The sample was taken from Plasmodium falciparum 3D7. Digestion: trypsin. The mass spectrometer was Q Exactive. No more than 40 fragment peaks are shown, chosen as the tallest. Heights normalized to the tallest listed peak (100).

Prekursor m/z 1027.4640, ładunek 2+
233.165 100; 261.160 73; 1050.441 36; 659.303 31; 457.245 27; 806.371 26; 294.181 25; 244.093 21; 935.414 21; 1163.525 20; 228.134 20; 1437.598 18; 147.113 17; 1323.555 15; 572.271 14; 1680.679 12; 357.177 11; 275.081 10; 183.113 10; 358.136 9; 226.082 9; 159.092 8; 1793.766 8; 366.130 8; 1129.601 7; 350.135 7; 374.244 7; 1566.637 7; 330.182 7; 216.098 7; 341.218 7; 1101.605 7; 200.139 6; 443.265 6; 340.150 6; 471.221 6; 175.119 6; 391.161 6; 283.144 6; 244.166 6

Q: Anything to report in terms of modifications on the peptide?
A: Yes - carbamidomethylation on C7.

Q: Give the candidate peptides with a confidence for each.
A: FLLNENC(cam)IDEFSDYFK
How sure: 99%
Alternatives: none

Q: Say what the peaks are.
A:
* 147.113 = y1
* 294.181 = y2
* 457.245 = y3
* 572.271 = y4
* 659.303 = y5
* 806.371 = y6
* 935.414 = y7
* 1050.441 = y8
* 1163.525 = y9
* 1323.555 = y10
* 1437.598 = y11
* 1566.637 = y12
* 1680.679 = y13
* 1793.766 = y14
* 261.160 = b2
* 374.244 = b3
* 233.165 = a2
* 200.139 = internal LN-CO
* 216.098 = internal NE-CO
* 226.082 = internal NE-H2O
* 228.134 = internal LN
* 244.093 = internal NE
* 275.081 = internal NC(cam)
* 341.218 = internal LLN
* 350.135 = internal FSD
* 357.177 = internal LNE
* 358.136 = internal NEN
* 366.130 = internal SDY
* 471.221 = internal LNEN

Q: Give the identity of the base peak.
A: What appears at m/z 233.165 is a2, namely the first 2 residues (FL), charge 1+, minus CO.